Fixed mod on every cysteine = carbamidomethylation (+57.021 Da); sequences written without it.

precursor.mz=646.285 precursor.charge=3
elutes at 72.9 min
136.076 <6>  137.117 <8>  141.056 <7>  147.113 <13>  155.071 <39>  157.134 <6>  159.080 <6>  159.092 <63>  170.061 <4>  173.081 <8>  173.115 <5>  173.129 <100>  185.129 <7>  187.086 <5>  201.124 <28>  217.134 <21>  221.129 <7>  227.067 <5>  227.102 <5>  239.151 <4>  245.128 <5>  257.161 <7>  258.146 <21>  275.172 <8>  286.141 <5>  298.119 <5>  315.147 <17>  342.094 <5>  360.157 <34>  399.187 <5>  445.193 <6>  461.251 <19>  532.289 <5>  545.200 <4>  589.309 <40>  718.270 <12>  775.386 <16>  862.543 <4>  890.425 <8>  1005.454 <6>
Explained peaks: 147.113 is y(1) | 159.092 is W immonium | 173.129 is a(2) | 201.124 is b(2) | 217.134 is internal PF-CO | 245.128 is internal PF | 257.161 is y(2)-H2O | 258.146 is y(2)-NH3 | 275.172 is y(2) | 315.147 is internal WQ | 360.157 is internal DPF | 445.193 is b(4) | 461.251 is y(3) | 532.289 is y(4) | 545.200 is internal QDDW | 589.309 is y(5) | 718.270 is internal PFDQDD | 775.386 is y(6) | 890.425 is y(7) | 1005.454 is y(8)
Candidates:
1. SIEDPFDQDDWGAWQK | almost certain
Mods: none
Formula: C87H117N21O30
Theoretical neutral mass: 1935.8275 Da
Matched intensity: 75%
Taxon: Homo sapiens
Residues whose order the peaks leave open: S1-I2, E3-D4, P5-Q8

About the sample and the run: The sample under study is from Homo sapiens. The study compares the global phosphoproteomes of two patient-matched colon cancer cell lines, SW480 (primary tumour) and SW620 (lymph node metastasis), to find constitutive signalling changes linked to metastasis. Three replicate samples (A, B, C) were fractionated and enriched for phosphopeptides by IMAC or TiO2, with non-enriched peptide runs also acquired. Experimental condition: material: cultured colon cancer cells; method: Q Exactive LC-MS/MS. Fragmentation used: HCD.